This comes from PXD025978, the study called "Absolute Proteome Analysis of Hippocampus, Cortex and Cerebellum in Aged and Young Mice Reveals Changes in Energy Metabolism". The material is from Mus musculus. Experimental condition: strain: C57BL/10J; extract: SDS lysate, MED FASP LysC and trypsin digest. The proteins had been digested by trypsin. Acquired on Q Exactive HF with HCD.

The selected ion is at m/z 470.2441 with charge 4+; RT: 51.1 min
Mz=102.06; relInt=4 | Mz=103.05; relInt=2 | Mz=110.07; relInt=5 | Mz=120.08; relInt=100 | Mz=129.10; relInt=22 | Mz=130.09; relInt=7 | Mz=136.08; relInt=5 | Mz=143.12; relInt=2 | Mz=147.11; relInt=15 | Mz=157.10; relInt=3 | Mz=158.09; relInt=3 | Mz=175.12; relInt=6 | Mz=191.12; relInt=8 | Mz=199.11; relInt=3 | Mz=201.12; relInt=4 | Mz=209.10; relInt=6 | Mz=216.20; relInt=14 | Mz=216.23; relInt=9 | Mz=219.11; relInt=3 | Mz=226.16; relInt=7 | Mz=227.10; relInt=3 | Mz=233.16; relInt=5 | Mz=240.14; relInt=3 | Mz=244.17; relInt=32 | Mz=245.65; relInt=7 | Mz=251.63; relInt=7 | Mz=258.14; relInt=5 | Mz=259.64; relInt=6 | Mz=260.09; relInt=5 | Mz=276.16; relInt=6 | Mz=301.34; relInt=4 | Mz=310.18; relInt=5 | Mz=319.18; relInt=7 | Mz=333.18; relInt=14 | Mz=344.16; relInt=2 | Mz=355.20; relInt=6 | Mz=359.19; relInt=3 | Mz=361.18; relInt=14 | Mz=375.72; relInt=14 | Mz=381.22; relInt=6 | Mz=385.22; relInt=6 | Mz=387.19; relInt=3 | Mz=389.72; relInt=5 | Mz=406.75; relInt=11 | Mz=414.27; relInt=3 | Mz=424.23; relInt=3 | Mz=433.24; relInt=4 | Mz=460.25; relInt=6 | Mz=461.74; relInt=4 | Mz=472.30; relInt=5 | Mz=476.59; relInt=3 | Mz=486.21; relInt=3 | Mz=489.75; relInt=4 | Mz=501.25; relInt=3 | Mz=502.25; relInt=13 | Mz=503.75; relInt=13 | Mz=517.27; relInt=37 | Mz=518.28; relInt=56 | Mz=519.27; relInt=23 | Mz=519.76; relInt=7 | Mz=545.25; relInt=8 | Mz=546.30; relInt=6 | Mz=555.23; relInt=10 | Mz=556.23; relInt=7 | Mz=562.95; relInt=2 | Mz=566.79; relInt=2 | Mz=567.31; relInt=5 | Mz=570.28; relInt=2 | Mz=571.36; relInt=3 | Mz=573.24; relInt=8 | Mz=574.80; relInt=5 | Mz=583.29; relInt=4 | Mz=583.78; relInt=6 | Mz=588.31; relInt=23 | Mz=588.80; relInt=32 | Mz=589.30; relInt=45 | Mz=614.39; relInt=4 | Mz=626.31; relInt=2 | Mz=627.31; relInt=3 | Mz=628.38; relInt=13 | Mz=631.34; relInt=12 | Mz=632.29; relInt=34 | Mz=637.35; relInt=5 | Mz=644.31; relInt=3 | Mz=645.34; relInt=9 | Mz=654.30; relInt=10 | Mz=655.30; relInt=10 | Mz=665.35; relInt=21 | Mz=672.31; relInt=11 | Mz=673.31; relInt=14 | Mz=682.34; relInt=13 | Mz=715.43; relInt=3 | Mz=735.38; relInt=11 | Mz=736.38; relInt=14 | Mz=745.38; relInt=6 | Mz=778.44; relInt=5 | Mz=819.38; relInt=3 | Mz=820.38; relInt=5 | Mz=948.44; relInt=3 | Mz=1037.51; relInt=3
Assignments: E immonium 102.06, y1-H2O 129.10, y1-NH3 130.09, Y immonium 136.08, y1 147.11, y4 2+ 251.63, y2-H2O 258.14, y2 276.16, y3-H2O 387.19, y4 502.25, b8 2+ 503.75, b4-H2O 545.25, b10 2+ 588.80, b10 2+ iso1 589.30, b11 2+ 645.34
Best candidate: RYNERVMGLGLSPEEK
ID confidence: 90%
Mods: none
Explained intensity: 20%
Order not fixed by the main ion series: R1-G8, L9-G10, P13-E14
Apparently also in the isolation window: LRTTVGVDGSLYK (3+), giving y2 310.18, y5 567.31, b5 571.36, b6 628.38, y6 682.34